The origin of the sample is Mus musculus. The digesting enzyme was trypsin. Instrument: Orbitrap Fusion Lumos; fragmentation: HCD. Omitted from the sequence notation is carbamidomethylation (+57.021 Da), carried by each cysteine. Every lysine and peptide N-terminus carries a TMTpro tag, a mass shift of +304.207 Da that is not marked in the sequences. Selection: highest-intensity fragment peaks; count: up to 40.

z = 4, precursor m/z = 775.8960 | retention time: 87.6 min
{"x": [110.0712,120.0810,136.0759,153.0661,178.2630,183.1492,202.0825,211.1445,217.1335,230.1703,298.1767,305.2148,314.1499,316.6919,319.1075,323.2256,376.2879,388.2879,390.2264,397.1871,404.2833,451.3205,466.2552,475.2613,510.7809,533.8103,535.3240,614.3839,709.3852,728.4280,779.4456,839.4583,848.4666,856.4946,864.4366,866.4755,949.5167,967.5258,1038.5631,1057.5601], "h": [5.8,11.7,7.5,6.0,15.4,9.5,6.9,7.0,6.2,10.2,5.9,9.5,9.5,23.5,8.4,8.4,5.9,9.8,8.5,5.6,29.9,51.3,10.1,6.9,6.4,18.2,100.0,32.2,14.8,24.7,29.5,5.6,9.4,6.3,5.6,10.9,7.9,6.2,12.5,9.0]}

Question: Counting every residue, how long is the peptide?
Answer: The peptide has 22 residues.

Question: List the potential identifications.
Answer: VMPFSTACGTPLSNFESNQNYK 0.90

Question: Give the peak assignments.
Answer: imm F 120.0810, imm Y 136.0759, internal-PL-CO 183.1492, internal-SN 202.0825, internal-PL 211.1445, internal-PLS 298.1767, cleaved tag 305.2148, internal-CGT 319.1075, a1 376.2879, b1 404.2833, y1 451.3205, b2 535.3240, y2 614.3839, y3 728.4280, b4 779.4456, y4-NH3 839.4583, b5-H2O 848.4666, y12-NH3++ 864.4366, b5 866.4755, b6-H2O 949.5167, b6 967.5258, b7 1038.5631, y6 1057.5601

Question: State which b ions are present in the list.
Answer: b1, b2, b4, b5, b6 and b7.

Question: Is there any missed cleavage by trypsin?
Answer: There are none.

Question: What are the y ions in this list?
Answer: y1, y2, y3 and y6.

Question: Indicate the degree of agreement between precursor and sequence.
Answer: The theoretical value, m/z 775.8895, yields a relative error of +8.3 ppm.